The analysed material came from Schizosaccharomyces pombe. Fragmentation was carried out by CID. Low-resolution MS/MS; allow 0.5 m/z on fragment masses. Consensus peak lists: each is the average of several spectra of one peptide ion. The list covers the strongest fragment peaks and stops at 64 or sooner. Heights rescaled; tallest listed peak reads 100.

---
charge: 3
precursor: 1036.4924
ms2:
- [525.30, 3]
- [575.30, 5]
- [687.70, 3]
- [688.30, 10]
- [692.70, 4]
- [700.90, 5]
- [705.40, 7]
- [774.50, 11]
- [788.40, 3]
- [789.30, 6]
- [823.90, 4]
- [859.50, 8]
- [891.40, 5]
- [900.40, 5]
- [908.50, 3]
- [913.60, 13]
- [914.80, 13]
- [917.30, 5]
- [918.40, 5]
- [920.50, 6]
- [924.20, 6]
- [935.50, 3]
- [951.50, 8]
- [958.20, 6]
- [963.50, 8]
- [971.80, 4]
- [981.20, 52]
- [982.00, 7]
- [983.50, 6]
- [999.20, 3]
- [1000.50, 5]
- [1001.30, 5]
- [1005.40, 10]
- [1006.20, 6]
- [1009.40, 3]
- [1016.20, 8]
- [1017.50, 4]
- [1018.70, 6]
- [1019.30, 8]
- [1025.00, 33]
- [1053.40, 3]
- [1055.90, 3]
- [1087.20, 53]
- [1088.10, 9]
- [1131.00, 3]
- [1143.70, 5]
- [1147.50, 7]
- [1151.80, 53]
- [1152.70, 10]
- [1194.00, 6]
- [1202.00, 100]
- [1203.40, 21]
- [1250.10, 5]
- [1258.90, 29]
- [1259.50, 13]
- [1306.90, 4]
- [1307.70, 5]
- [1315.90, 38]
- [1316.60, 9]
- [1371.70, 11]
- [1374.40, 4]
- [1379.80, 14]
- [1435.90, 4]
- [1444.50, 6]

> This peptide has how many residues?
A total of 26 residues.

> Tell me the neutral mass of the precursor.
The neutral mass is 3106.455 Da, from (m/z − 1.00728) × 3.

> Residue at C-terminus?
Arginine (R).

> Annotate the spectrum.
y20^2	1202.00
y19^2	1151.80
y18^2	1087.20
y16^2	981.20
y22^2	1315.90
y21^2	1258.90
y23^2	1379.80
y12^2	774.50
b6-17	688.30
y14^2	859.50
y24^3	963.50
b6	705.40
b10	1147.50
y15^2	924.20
b7-17	789.30
b5-17	575.30
b8-18	917.30
y7	891.40
y13^2	823.90
b8	935.50
b7-18	788.40

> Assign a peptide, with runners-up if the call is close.
1. GYEQNLTEVINEAVFQEDHEEM[+15.9949]VIVR [99%]

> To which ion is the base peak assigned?
That peak, m/z 1202.00, is y20^2: the last 20 residues (TEVINEAVFQEDHEEMVIVR), charge 2+.